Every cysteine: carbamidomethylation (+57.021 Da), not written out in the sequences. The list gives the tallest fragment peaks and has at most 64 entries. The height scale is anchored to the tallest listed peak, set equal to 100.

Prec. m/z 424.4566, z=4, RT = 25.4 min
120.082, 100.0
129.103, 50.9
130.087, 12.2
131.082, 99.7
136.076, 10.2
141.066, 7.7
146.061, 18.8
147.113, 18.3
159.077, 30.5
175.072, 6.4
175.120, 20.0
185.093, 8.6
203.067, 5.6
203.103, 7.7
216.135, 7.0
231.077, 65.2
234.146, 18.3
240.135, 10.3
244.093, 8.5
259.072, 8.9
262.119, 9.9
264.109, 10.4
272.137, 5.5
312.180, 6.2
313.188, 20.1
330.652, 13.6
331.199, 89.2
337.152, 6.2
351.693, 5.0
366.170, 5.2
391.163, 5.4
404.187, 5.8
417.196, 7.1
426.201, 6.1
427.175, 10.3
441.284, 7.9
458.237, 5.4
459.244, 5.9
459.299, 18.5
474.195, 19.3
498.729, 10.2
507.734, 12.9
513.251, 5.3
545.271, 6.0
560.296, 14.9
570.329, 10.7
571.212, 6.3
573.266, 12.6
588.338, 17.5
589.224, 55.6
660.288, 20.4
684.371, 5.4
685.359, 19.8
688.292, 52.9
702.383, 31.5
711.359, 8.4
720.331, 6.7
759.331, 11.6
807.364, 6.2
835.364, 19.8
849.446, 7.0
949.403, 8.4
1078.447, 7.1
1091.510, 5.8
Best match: SADSDRDVFNEKPSK
Est. probability: 99%
Modified residues: none
Chemical formula: C70H111N21O28
Bond coverage: 9 of 14
Organism: Homo sapiens
Stretches of unproven order: S1-A2, S4-V8
Fragment assignments:
120.082, 100.0 [imm(F)]
129.103, 50.9 [y1-H2O]
130.087, 12.2 [y1-NH3]
131.082, 99.7 [a2]
136.076, 10.2 [?]
141.066, 7.7 [b2-H2O]
146.061, 18.8 [?]
147.113, 18.3 [y1]
159.077, 30.5 [b2]
175.072, 6.4 [int. DS-CO]
175.120, 20.0 [?]
185.093, 8.6 [int. PS]
203.067, 5.6 [int. DS]
203.103, 7.7 [?]
216.135, 7.0 [y2-H2O]
231.077, 65.2 [?]
234.146, 18.3 [y2]
240.135, 10.3 [?]
244.093, 8.5 [int. NE]
259.072, 8.9 [?]
262.119, 9.9 [int. FN]
264.109, 10.4 [?]
272.137, 5.5 [int. DR]
312.180, 6.2 [?]
313.188, 20.1 [y3-H2O]
330.652, 13.6 [?]
331.199, 89.2 [y3]
337.152, 6.2 [?]
351.693, 5.0 [y6²⁺]
366.170, 5.2 [?]
391.163, 5.4 [int. FNE]
404.187, 5.8 [?]
417.196, 7.1 [?]
426.201, 6.1 [?]
427.175, 10.3 [?]
441.284, 7.9 [y4-H2O]
458.237, 5.4 [?]
459.244, 5.9 [?]
459.299, 18.5 [y4]
474.195, 19.3 [int. DSDR]
498.729, 10.2 [?]
507.734, 12.9 [?]
513.251, 5.3 [?]
545.271, 6.0 [?]
560.296, 14.9 [?]
570.329, 10.7 [y5-H2O]
571.212, 6.3 [?]
573.266, 12.6 [?]
588.338, 17.5 [y5]
589.224, 55.6 [?]
660.288, 20.4 [?]
684.371, 5.4 [y6-H2O]
685.359, 19.8 [y6-NH3]
688.292, 52.9 [?]
702.383, 31.5 [y6]
711.359, 8.4 [y12²⁺]
720.331, 6.7 [?]
759.331, 11.6 [?]
807.364, 6.2 [?]
835.364, 19.8 [?]
849.446, 7.0 [y7]
949.403, 8.4 [?]
1078.447, 7.1 [?]
1091.510, 5.8 [?]

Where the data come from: Sampled organism(s): Homo sapiens. Digestion: trypsin. The data were collected using HCD fragmentation.